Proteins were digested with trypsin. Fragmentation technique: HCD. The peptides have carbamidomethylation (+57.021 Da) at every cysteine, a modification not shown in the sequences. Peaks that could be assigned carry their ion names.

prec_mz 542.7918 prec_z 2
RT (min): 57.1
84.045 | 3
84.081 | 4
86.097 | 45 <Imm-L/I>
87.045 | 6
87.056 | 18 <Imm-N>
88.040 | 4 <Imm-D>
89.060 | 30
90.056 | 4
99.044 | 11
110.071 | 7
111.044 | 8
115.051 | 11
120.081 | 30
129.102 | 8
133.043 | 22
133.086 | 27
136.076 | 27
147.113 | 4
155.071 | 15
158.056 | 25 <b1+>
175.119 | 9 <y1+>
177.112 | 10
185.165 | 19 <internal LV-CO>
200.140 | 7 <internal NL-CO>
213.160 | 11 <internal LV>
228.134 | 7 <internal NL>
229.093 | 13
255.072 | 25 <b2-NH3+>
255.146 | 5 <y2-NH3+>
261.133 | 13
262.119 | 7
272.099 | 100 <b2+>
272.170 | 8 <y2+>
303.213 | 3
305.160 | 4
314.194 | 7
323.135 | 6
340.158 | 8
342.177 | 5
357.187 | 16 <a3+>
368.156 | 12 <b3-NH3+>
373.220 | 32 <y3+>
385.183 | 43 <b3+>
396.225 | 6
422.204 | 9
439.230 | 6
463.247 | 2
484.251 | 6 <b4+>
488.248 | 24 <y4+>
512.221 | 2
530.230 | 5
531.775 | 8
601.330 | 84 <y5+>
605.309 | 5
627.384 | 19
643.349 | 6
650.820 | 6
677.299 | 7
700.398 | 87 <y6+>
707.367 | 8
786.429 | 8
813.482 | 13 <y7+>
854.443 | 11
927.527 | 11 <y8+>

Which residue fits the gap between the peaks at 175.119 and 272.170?
The gap is 97.051, which matches proline (P), residue mass 97.053.

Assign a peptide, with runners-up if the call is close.
[+43.0058]-NNLVIDTPR, high, 99%

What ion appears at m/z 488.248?
That's y4+ at m/z 488.248, in other words the last 4 residues (DTPR), charge 1+.

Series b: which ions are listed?
b1, b2, b3 and b4.